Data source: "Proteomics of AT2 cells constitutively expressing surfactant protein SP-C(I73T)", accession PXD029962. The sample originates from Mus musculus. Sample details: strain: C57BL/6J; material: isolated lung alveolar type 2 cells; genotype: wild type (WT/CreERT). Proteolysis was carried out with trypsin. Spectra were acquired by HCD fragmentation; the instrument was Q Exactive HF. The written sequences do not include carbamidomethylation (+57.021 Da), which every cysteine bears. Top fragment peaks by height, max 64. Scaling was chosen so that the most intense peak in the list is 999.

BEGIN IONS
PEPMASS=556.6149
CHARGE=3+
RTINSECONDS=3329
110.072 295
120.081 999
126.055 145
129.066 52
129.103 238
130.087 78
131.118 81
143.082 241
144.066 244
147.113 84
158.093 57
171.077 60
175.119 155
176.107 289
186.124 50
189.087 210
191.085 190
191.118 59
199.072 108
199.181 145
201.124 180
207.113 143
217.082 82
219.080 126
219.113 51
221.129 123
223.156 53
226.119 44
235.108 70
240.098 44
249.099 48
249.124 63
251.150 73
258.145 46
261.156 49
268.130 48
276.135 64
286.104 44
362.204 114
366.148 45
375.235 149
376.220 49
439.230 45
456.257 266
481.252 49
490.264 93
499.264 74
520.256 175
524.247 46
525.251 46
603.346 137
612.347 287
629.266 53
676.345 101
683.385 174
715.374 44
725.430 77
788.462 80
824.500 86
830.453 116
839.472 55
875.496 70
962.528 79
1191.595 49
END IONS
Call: FTDINDSSGKLDLSR
Estimated probability: 0.99
Mods: none
Monoisotopic mass: 1666.8162 Da
Intensity explained: 27%
Bond coverage: 9 of 14
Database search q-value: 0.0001
Protein match: WW domain-containing oxidoreductase (Wwox, Q91WL8)
Position in protein: 265-279
Observed mass: 1666.823 Da
Residues whose order the peaks leave open: F1-T2, D3-I4, N5-D6, G9-K10, L13-S14
Explained peaks:
Imm-F	120.081
y1	175.119
y3	375.235
y5	603.346
a2	221.129
y4	490.264
y7	788.462
y9	962.528
y8	875.496
b2	249.124
y1-NH3	158.093
y11	1191.595